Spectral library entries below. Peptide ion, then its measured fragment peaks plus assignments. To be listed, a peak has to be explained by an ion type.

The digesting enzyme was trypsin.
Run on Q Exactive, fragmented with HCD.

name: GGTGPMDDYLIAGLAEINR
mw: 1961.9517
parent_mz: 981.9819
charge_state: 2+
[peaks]
136.076 | 73 "imm Y"
175.119 | 113 "y1"
255.109 | 63 "b4-H2O"
289.161 | 115 "y2"
344.126 | 58 "internal PMD"
401.148 | 60 "internal GPMD"
402.245 | 123 "y3"
459.153 | 83 "internal PMDD"
483.200 | 73 "b6-H2O"
531.289 | 171 "y4"
598.228 | 67 "b7-H2O"
602.325 | 302 "y5"
616.233 | 41 "b7"
715.411 | 95 "y6"
735.299 | 52 "internal PMDDYL"
772.430 | 592 "y7"
843.467 | 999 "y8"
845.926 | 94 "y15(2+)"
874.434 | 56 "y16(2+)"
876.314 | 109 "b9-H2O"
894.321 | 37 "b9"
956.551 | 626 "y9"
972.973 | 56 "prec-H2O(2+)"
989.399 | 149 "b10-H2O"
1007.411 | 60 "b10"
1069.636 | 344 "y10"
1102.485 | 108 "b11-H2O"
1120.496 | 63 "b11"
1173.522 | 62 "b12-H2O"
1232.698 | 201 "y11"
1347.723 | 195 "y12"
1462.751 | 190 "y13"
1593.792 | 41 "y14"
1690.841 | 76 "y15"
Estimated probability: 99%

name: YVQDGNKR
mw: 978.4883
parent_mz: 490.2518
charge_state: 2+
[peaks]
72.082 | 201 "imm V"
84.045 | 70 "imm Q-NH3"
84.081 | 125 "imm K-NH3"
101.071 | 201 "imm Q"
136.076 | 625 "imm Y"
158.092 | 43 "y1-NH3"
175.119 | 301 "y1"
228.135 | 83 "internal VQ"
235.144 | 999 "a2"
263.139 | 222 "b2"
350.180 | 214 "y6-H2O(2+)"
350.673 | 358 "y6-NH3(2+)"
359.185 | 192 "y6(2+)"
391.196 | 42 "b3"
408.719 | 291 "y7(2+)"
474.278 | 209 "y4"
589.305 | 259 "y5"
699.354 | 57 "y6-H2O"
700.339 | 139 "y6-NH3"
717.363 | 745 "y6"
816.439 | 54 "y7"
Estimated probability: 98%